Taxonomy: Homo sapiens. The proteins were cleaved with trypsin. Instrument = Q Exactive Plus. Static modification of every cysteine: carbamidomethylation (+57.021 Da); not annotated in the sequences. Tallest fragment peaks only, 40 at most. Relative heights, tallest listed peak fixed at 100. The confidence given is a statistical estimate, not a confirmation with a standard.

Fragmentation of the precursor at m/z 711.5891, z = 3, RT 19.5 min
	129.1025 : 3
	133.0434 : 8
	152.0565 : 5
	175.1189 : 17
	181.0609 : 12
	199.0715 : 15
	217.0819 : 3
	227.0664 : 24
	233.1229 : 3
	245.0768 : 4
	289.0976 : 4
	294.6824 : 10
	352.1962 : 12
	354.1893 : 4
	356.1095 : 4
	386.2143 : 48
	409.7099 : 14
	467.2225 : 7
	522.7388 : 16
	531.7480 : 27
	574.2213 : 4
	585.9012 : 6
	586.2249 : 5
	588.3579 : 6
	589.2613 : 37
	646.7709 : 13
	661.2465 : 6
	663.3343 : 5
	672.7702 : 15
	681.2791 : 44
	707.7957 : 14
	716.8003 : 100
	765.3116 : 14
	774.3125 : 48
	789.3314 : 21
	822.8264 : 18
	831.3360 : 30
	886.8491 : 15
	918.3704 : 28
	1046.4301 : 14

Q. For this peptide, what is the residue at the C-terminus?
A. Arginine (R).

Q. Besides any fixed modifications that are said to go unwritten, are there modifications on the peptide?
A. Yes. Modification entry: phosphorylation on S7.

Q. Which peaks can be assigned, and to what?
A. 175.1189 y1; 588.3579 y4; 294.6824 y4 2+; 352.1962 y5 2+; 409.7099 y6 2+; 467.2225 y7 2+; 531.7480 y8 2+; 589.2613 y9 2+; 646.7709 y10 2+; 245.0768 b2; 522.7388 y8-H2O 2+; 681.2791 y11-H3PO4 2+; 716.8003 y12-H3PO4 2+; 774.3125 y13-H3PO4 2+; 831.3360 y14-H3PO4 2+; 227.0664 b2-H2O; 356.1095 b3-H2O; 217.0819 a2

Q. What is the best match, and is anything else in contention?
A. EDENDAS[Phospho]DDEDDDEKRR - secure, 99%

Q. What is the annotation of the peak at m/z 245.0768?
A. The identity of the m/z 245.0768 peak is b2: the first 2 residues (ED), charge 1+.

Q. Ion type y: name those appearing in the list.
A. y1, y4, y5, y6, y7, y8, y9 and y10.

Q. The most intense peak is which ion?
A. m/z 716.8003: y12-H3PO4 2+, the last 12 residues (ASDDEDDDEKRR), charge 2+ after loss of phosphoric acid.

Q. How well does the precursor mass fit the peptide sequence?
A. The calculated value is m/z 711.5890, and the resulting error is +0.2 ppm.